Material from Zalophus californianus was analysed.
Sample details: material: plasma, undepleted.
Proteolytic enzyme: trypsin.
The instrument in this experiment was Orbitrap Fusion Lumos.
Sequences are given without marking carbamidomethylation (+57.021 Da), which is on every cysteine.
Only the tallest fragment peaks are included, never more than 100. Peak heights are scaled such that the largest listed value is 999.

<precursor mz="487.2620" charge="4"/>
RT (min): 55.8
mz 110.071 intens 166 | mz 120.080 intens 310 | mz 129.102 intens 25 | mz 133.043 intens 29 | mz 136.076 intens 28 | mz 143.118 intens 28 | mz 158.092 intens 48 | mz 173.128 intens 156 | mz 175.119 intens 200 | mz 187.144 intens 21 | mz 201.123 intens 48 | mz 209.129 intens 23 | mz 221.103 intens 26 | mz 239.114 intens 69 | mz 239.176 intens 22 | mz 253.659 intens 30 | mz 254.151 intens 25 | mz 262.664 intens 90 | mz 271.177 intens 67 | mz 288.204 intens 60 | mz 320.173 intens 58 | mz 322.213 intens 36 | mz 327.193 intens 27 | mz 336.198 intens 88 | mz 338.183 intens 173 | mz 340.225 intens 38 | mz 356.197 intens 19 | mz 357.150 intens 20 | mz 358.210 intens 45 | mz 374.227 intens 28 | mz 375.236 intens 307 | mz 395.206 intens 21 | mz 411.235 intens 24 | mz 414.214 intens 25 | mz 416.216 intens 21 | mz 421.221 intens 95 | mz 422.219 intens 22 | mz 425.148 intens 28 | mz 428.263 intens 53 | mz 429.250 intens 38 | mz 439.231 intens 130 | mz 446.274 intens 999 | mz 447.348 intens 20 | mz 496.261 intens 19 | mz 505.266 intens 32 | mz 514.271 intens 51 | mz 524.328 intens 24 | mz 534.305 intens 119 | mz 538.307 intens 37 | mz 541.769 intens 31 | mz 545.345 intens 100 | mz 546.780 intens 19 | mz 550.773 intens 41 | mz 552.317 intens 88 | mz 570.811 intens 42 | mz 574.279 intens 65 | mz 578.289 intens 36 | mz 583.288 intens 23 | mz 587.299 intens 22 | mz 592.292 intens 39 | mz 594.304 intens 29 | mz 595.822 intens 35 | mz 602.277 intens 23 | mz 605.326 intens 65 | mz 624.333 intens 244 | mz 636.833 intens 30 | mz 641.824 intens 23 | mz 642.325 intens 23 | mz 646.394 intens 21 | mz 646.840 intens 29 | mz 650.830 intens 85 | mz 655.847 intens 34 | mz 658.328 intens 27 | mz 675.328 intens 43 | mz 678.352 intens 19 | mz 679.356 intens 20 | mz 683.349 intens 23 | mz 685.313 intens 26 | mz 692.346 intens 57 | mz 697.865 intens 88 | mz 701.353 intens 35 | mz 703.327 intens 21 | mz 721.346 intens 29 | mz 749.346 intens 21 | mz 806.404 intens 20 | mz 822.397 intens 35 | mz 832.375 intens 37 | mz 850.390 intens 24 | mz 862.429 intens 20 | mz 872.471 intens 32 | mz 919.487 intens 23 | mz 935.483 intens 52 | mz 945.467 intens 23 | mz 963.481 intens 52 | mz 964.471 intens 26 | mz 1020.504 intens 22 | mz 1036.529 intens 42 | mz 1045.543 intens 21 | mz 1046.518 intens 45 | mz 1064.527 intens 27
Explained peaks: 175.119 is y1 +R; 288.204 is y2 +L; 375.236 is y3 +S; 446.274 is y4 +A; 545.345 is y5 +V; 646.394 is y6 +T; 538.307 is y9^2 +RLC; 595.822 is y10^2 +D; 624.333 is y11^2 +G; 697.865 is y12^2 +F; 201.123 is b2 +SL; 338.183 is b3 +H; 439.231 is b4 +T; 552.317 is b5 +L; 514.271 is b9^2; 570.811 is b10^2 +L; 650.830 is b11^2 +C; 701.353 is b12^2 +T; 158.092 is y1-NH3; 271.177 is y2-NH3; 358.210 is y3-NH3; 428.263 is y4-H2O; 429.250 is y4-NH3; 395.206 is y7-NH3^2; 587.299 is y10-NH3^2; 320.173 is b3-H2O; 421.221 is b4-H2O; 534.305 is b5-H2O; 505.266 is b9-H2O^2; 641.824 is b11-H2O^2; 642.325 is b11-NH3^2; 692.346 is b12-H2O^2; 173.128 is a2; 411.235 is a4; 221.103 is HT-H2O internal; 239.114 is HT internal; 110.071 is imm(H); 120.080 is imm(F); 133.043 is imm(C(cam))
Rank 1: SLHTLFGDRLCTVASLR
Assignment confidence: 99%
Mods: only the fixed ones
Formula: C84H140N26O25S
Mass error: -0.8 ppm
Explained intensity: 69%
Backbone bonds with an ion: 15 of 16
Species: Zalophus californianus
Precursor neutral mass: 1945.019 Da